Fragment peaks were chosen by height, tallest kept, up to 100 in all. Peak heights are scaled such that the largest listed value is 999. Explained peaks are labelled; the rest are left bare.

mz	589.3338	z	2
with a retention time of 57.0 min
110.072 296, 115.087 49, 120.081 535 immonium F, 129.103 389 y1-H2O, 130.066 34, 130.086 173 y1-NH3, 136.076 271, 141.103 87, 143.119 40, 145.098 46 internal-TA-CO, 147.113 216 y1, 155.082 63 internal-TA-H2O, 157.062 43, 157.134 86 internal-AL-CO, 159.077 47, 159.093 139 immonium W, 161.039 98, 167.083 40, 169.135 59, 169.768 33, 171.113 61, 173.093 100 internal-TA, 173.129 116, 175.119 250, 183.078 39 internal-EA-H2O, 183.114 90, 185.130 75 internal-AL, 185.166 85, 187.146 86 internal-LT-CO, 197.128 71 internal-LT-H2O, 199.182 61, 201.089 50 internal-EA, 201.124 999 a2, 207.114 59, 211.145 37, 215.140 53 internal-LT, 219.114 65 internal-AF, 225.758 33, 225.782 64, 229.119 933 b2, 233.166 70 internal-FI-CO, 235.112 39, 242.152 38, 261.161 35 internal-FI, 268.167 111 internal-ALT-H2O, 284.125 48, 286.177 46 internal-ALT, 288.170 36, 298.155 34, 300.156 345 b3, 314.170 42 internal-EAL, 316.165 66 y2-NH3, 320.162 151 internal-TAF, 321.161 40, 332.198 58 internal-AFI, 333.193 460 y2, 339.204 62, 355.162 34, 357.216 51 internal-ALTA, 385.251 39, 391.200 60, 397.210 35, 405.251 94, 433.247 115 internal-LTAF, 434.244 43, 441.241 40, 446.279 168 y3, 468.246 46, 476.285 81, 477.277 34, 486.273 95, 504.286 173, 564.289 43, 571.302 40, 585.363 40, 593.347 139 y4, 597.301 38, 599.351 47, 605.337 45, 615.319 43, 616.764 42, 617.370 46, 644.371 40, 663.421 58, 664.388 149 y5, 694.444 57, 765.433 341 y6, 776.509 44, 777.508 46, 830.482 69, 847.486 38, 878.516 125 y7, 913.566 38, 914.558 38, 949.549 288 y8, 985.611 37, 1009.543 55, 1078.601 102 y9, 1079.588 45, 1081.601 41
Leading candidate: VEALTAFIWK
ID confidence: 99%
Mass error: -1.1 ppm
Share of listed intensity explained: 63%
Bond coverage: 9 of 9
Measured neutral mass: 1176.653 Da
Residues whose order the peaks leave open: none

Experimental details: Digestion enzyme: trypsin. Fragmentation used: HCD.